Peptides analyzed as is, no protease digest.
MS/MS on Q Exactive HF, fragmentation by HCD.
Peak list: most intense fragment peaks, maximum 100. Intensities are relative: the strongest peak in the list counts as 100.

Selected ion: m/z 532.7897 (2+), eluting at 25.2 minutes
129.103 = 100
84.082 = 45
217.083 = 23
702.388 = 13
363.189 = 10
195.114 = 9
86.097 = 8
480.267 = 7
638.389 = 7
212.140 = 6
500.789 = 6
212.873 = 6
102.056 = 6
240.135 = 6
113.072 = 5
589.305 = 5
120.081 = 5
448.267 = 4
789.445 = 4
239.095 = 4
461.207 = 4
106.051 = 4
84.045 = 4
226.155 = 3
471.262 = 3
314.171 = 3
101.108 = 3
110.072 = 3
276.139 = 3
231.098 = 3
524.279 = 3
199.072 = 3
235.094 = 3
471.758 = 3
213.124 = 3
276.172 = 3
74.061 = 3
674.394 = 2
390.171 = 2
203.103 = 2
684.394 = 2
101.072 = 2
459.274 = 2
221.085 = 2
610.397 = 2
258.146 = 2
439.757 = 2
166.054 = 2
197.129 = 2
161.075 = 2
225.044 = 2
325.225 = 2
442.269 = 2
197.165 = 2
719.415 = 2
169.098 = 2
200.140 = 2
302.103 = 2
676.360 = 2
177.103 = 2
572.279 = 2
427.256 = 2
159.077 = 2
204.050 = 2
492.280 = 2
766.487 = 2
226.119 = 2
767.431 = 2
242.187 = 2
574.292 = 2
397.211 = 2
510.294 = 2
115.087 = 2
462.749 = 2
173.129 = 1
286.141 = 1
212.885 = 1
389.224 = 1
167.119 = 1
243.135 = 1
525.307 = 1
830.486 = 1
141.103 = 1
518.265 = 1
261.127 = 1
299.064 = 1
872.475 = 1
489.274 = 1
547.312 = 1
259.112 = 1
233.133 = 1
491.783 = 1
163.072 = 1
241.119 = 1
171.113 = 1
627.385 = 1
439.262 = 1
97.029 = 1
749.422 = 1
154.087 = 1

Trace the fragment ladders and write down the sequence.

Taking the precursor at m/z 532.7897 with its charge of 2+, we get a neutral mass of 1063.565 Da.

y ladder as read from the C-terminus, with water plus a proton (19.018) as the base:
y1 106.051: +87.033 = S
y2 235.094: +129.043 = E
y3 363.189: +128.095 = K
y5 547.312: +184.123 = maybe A + L/I; order not shown
y6 676.360: +129.048 = E
y7 789.445: +113.085 = L/I
Gap from the last y ion to MH+: 275.13 = maybe F + Q, or K + M(+15.99); order not shown

b fragments, read from the N-terminus, starting with one proton (1.007):
b2 276.139: +275.132 = maybe F + Q, or K + M(+15.99); order not shown
b3 389.224: +113.085 = L/I
b4 518.265: +129.041 = E
b5 589.305: +71.040 = A
b6 702.388: +113.083 = L/I
b7 830.486: +128.098 = K
Between the last b ion and the whole peptide (MH+ - H2O): 216.08 = maybe C + L/I, or D + T, or E + S; order not shown

These singly charged ions give only part of the sequence: <gap 275.132>LEALKES. L = Leu or Ile.

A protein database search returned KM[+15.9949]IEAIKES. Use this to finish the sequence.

KM[+15.9949] accounts for the 275.132 gap (calc. 275.130).
Its calculated mass is 1063.558 Da, and the precursor gives 1063.565.

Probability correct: 99%
Fragment assignments: 84.045 (imm. E-H2O); 84.082 (imm. K-NH3); 86.097 (imm. L/I); 101.108 (a1); 102.056 (imm. E); 106.051 (y1); 212.140 (b2-CH4SO); 217.083 (y2-H2O); 235.094 (y2); 259.112 (b2-NH3); 276.139 (b2); 314.171 (IEA internal); 325.225 (b3-CH4SO); 363.189 (y3); 389.224 (b3); 390.171 (M[+15.9949]IE internal); 427.256 (IEAI internal); 442.269 (EAIK internal); 461.207 (M[+15.9949]IEA internal); 471.262 (b8-H2O 2+); 471.758 (b8-NH3 2+); 480.267 (b8 2+); 500.789 (p-CH4SO 2+); 518.265 (b4); 524.279 (p-NH3 2+); 525.307 (b5-CH4SO); 547.312 (y5); 572.279 (b5-NH3); 589.305 (b5); 638.389 (b6-CH4SO); 674.394 (a6); 676.360 (y6); 702.388 (b6); 766.487 (b7-CH4SO); 789.445 (y7); 830.486 (b7); 872.475 (y8-CH4SO)